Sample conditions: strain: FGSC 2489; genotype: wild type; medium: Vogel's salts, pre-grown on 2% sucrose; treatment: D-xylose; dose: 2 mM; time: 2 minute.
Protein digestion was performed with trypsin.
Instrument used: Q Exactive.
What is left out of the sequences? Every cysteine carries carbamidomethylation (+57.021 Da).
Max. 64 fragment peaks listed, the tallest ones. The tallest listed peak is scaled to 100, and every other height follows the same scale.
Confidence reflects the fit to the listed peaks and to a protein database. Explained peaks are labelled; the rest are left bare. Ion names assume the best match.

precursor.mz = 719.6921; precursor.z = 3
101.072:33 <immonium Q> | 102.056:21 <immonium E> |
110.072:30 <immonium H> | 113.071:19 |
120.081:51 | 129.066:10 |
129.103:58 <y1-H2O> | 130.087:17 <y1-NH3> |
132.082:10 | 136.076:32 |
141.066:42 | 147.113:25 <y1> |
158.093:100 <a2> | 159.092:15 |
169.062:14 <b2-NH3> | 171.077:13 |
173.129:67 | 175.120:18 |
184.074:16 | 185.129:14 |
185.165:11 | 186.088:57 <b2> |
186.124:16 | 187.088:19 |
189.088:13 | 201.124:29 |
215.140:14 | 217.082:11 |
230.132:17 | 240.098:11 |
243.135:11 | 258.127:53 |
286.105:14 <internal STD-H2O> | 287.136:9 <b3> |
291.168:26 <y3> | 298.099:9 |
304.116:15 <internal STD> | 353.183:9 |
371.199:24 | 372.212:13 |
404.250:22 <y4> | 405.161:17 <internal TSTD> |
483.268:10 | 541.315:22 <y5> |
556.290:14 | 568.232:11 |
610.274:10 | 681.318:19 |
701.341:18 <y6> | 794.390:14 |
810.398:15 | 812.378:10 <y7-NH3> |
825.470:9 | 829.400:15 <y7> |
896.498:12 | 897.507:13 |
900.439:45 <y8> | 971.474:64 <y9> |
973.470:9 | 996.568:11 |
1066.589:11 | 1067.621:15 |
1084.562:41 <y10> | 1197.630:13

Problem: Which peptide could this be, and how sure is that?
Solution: NATSTDIEQLLAAQCHIGSK
Confidence: 99%
Close rivals: nothing close

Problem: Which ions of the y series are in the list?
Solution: y1, y3, y4, y5, y6, y7, y8, y9 and y10.

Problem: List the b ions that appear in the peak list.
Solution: b2 and b3.